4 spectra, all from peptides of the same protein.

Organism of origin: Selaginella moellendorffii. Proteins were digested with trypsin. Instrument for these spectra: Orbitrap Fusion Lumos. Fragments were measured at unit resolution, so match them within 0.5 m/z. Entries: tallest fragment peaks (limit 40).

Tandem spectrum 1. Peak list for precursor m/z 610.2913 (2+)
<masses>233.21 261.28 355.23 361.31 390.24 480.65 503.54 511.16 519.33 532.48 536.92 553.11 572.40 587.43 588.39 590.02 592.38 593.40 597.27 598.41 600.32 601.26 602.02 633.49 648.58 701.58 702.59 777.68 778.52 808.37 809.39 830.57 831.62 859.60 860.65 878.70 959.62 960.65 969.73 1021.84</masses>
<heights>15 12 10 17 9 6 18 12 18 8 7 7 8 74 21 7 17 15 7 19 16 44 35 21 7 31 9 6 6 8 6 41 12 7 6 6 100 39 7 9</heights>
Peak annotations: {"361.31": "y(2) +WR", "587.43": "y(4) +PE", "701.58": "y(5) +N", "830.57": "y(6) +E", "959.62": "y(7) +E", "480.65": "y(7)++", "536.92": "y(8)++ +L", "261.28": "b(2) +FL", "390.24": "b(3) +E", "519.33": "b(4) +E", "633.49": "b(5) +N", "859.60": "b(7) +PE", "233.21": "a(2)", "601.26": "prec-H2O++", "588.39": "y(4) isotope", "702.59": "y(5) isotope", "831.62": "y(6) isotope", "960.65": "y(7) isotope"}
Candidate: FLEENPEWR
Conf.: 99%

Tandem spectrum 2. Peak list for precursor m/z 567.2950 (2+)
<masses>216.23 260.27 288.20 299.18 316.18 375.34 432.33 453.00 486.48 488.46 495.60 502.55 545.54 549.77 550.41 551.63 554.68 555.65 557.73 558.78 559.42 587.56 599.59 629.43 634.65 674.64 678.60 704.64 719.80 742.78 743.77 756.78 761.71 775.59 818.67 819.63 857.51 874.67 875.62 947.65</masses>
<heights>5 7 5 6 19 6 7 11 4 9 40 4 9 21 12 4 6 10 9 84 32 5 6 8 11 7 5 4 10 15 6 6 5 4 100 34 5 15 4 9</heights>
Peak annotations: {"260.27": "y(2) +LK", "375.34": "y(3) +D", "488.46": "y(4) +L", "587.56": "y(5) +V", "674.64": "y(6) +S", "761.71": "y(7) +S", "818.67": "y(8) +G", "947.65": "y(9) +E", "316.18": "b(2) +WE", "874.67": "b(8)", "288.20": "a(2)", "432.33": "a(4)", "558.78": "prec-H2O++", "819.63": "y(8) isotope", "875.62": "b(8) isotope"}
Candidate: WEGSSVLDLK
Conf.: 99%

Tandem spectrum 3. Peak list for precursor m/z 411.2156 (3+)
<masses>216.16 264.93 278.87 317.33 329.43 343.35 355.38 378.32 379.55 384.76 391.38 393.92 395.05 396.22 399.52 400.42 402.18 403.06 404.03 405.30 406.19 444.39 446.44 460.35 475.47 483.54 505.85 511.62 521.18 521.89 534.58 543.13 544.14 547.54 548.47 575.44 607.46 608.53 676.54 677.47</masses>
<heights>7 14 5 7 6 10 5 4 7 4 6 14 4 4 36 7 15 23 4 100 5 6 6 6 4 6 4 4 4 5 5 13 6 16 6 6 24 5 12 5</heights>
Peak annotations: {"317.33": "y(3) +AVK", "446.44": "y(4) +E", "547.54": "y(5) +T", "676.54": "y(6) +E", "543.13": "y(10)++", "278.87": "b(5)++", "343.35": "b(6)++ +E", "393.92": "b(7)++ +T", "405.30": "prec-H2O+++", "548.47": "y(5) isotope", "677.47": "y(6) isotope"}
Candidate: FTHAVETEAVK
Conf.: 95%

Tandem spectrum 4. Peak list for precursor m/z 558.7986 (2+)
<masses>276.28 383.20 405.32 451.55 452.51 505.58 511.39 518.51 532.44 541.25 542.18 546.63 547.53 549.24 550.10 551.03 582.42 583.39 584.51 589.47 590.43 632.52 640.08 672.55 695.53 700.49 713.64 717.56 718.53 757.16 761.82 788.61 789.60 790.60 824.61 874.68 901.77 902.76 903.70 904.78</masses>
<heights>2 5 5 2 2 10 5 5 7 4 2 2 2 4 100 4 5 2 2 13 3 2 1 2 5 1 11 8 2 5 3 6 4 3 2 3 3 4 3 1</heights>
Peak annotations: {"276.28": "y(2) +EK", "405.32": "y(3) +E", "518.51": "y(4) +L", "589.47": "y(5) +A", "717.56": "y(6) +Q", "788.61": "y(7) +A", "901.77": "y(8) +L", "451.55": "y(8)++", "700.49": "y(6)-NH3", "511.39": "b(5)-NH3", "582.42": "b(6)-NH3", "695.53": "b(7)-NH3", "824.61": "b(8)-NH3", "550.10": "prec-H2O++", "583.39": "b(6)-NH3 isotope", "590.43": "y(5) isotope", "718.53": "y(6) isotope"}
Candidate: QSLAQALEEK
Conf.: 99%

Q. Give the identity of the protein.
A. alpha,alpha-trehalose-phosphate synthase (UDP-forming) (TPS2, D8T2E5).

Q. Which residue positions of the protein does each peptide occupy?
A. QSLAQALEEK (179-188), FTHAVETEAVK (366-376), FLEENPEWR (414-422), WEGSSVLDLK (915-924).

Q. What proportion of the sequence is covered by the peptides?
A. 4% of the sequence (40 out of 991 residues).